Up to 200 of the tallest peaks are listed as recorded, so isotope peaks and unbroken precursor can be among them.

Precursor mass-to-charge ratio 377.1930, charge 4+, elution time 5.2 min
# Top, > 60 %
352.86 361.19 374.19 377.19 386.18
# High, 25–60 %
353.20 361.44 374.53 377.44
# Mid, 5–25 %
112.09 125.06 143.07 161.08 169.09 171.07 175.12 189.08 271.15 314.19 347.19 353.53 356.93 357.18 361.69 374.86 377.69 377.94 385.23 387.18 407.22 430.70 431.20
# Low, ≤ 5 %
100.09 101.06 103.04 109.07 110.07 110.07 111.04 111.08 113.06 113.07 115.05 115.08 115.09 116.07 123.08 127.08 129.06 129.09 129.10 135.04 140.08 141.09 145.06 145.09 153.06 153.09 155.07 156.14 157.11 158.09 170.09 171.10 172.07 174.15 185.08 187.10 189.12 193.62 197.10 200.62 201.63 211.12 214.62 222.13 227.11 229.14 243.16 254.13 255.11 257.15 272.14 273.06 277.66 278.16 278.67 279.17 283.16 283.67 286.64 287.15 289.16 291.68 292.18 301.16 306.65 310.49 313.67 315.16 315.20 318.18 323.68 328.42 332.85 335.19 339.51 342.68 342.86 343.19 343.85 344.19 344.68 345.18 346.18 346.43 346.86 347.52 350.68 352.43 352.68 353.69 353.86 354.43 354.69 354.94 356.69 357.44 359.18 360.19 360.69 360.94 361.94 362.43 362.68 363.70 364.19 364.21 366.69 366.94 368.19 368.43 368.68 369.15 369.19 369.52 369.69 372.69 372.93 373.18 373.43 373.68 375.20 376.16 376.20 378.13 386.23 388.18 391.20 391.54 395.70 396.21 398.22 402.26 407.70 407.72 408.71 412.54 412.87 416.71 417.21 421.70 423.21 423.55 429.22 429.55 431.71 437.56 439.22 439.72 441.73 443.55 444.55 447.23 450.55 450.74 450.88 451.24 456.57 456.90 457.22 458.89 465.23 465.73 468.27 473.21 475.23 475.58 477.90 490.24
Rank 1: GGRDSRSGSPM(ox)ARR - 0.99
PTMs: oxidation on M11
Monoisotopic mass: 1504.7277 Da
Mass error: +10.1 ppm
Taxon: Mus musculus
Precursor neutral mass: 1504.743 Da
Order taken from the database: G8-S9, P10-M11, A12-R13
Marked peaks: y1+ = 175.12 | y3+ = 402.26 | y3++ = 201.63 | y5++ = 323.68 | y7++ = 395.70 | y8++ = 439.22 | y10+++ = 374.19 | y11+++ = 412.54 | b2+ = 115.05 | b3+ = 271.15 | b4+ = 386.18 | b5+ = 473.21 | b6++ = 315.16 | b9++ = 430.70 | b13+++ = 444.55 | y1-H2O+ = 157.11 | y1-NH3+ = 158.09 | y2-NH3+ = 314.19 | y3-NH3+ = 385.23 | y5-CH4SO++ = 291.68 | y7-CH4SO++ = 363.70 | y8-CH4SO++ = 407.22 | b3-NH3+ = 254.13 | b3-H2O++ = 127.08 | b4-NH3+ = 369.15 | b4-NH3++ = 185.08 | b6-NH3++ = 306.65 | b9-H2O++ = 421.70 | a3+ = 243.16 | precursor-CH4SO++++ = 361.19 | precursor-H2O++++ = 372.69 | precursor-NH3++++ = 372.93 | precursor++++ = 377.19 | internal RSG = 301.16 | immonium R-NH3 = 112.09 | y5-CH4SO++ iso1 = 292.18 | y2-NH3+ iso1 = 315.20 | precursor-CH4SO++++ iso1 = 361.44 | precursor-CH4SO++++ iso2 = 361.69 | precursor-CH4SO++++ iso3 = 361.94 | y7-CH4SO++ iso1 = 364.21 | precursor-NH3++++ iso1 = 373.18 | precursor-NH3++++ iso2 = 373.43 | precursor-NH3++++ iso3 = 373.68 | y10+++ iso1 = 374.53 | y10+++ iso2 = 374.86 | y10+++ iso3 = 375.20 | precursor++++ iso1 = 377.44 | precursor++++ iso2 = 377.69 | precursor++++ iso3 = 377.94 | y3-NH3+ iso1 = 386.23 | b4+ iso1 = 387.18 | b4+ iso2 = 388.18 | y7++ iso1 = 396.21 | y8-CH4SO++ iso1 = 407.72 | y11+++ iso1 = 412.87 | b9++ iso1 = 431.20 | b9++ iso2 = 431.71 | y8++ iso1 = 439.72

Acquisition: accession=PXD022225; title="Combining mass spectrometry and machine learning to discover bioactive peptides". Source species: Mus musculus. Sample conditions: material: brain; strain: C57BL/KS; genotype: Lepr db/+; health: lean control; time: age 15 weeks. No protease digestion was performed before the peptides were measured. MS2 fragmentation method: HCD.